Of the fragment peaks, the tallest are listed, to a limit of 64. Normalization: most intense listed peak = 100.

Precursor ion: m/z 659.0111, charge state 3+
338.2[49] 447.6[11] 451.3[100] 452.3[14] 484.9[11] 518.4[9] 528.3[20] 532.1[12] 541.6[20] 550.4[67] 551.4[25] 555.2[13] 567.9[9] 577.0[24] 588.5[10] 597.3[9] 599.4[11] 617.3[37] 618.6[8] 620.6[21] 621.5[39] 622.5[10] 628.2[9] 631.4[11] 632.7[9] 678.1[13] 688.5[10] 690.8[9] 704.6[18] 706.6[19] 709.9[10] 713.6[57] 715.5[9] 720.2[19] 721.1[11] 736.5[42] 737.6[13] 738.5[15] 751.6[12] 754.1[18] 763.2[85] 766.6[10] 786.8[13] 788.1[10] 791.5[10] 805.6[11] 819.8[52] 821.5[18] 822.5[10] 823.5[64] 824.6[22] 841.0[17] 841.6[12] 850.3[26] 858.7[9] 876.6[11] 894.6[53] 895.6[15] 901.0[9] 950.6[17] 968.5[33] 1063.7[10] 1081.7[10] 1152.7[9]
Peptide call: LYSATVADFLASDAVIYR
Reliability: high
Mods: none | Elemental formula: C91H139N21O28 | Theoretical neutral mass: 1974.0098 Da | Precursor mass error: +0.8 ppm | Intensity explained: 73% | Order not shown by the fragments: L1-Y2, S3-A7
Labelled peaks:
y_3	451.3
b_15²⁺	763.2
y_4	550.4
y_7	823.5
b_14²⁺	713.6
y_8	894.6
b_16²⁺	819.8
y_2	338.2
y_6	736.5
y_5	621.5
b_9	968.5
y_16²⁺	850.3
y_4 isotope	551.4
b_11²⁺	577.0
y_7 isotope	824.6
b_12²⁺	620.6
b_10²⁺	541.6
b_7	706.6
b_15-H2O²⁺	754.1
b_14-H2O²⁺	704.6
b_8	821.5
b_9-H2O	950.6
y_8 isotope	895.6
y_3 isotope	452.3
b_13²⁺	678.1
y_6 isotope	737.6
b_9²⁺	484.9
y_5 isotope	622.5
b_7-H2O	688.5
b_10	1081.7
b_8 isotope	822.5
b_11	1152.7
b_17²⁺	901.0
b_11-H2O²⁺	567.9

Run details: Organisms in this study: Mus musculus and Rattus norvegicus. Recorded for this sample: material: brain membrane fraction; treatment: affinity purification with anti-RTN4R; method: Orbitrap Elite, CID top10. The sample was digested using trypsin. Expect fragment mass errors of up to 0.5 m/z.